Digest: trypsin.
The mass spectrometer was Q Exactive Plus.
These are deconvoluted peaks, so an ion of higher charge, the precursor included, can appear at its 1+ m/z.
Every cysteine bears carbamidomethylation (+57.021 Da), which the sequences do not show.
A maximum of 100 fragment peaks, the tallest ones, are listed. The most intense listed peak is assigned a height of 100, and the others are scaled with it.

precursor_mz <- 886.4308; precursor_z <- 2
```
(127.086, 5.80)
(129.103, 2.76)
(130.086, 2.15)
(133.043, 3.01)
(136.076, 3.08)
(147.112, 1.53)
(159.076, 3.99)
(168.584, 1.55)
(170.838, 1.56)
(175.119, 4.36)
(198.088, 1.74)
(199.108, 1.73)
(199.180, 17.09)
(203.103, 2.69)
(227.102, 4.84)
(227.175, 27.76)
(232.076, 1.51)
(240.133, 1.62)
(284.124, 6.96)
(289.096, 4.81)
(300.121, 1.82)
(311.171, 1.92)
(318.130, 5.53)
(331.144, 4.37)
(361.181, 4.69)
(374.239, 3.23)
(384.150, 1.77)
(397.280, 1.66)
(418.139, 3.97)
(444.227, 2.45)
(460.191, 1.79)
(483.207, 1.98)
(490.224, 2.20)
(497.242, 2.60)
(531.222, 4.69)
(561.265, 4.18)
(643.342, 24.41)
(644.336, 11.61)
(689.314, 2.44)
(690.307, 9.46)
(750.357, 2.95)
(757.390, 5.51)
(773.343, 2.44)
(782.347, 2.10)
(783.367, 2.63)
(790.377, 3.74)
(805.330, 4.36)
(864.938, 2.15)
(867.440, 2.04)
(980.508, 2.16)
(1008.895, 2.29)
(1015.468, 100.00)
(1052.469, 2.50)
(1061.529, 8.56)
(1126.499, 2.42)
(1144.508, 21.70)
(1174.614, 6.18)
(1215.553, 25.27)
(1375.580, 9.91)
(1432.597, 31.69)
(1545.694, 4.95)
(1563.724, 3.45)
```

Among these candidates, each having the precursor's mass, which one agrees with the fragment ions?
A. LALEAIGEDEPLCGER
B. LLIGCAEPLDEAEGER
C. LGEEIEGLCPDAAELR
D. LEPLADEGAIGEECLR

B, peptide LLIGCAEPLDEAEGER.

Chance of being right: 0.99
Ion assignments: 175.119 [y1], 361.181 [y3], 490.224 [y4], 561.265 [y5], 690.307 [y6], 805.330 [y7], 1015.468 [y9], 1144.508 [y10], 1215.553 [y11], 1375.580 [y12], 1432.597 [y13], 1545.694 [y14], 773.343 [y14++], 227.175 [b2], 397.280 [b4], 757.390 [b7], 1126.499 [y10-H2O], 199.180 [a2], 199.108 [int(EP-CO)], 227.102 [int(EP)], 232.076 [int(CA)], 289.096 [int(GCA)], 331.144 [int(IGC)], 418.139 [int(GCAE)], 444.227 [int(LIGC)], 133.043 [Imm-C(cam)]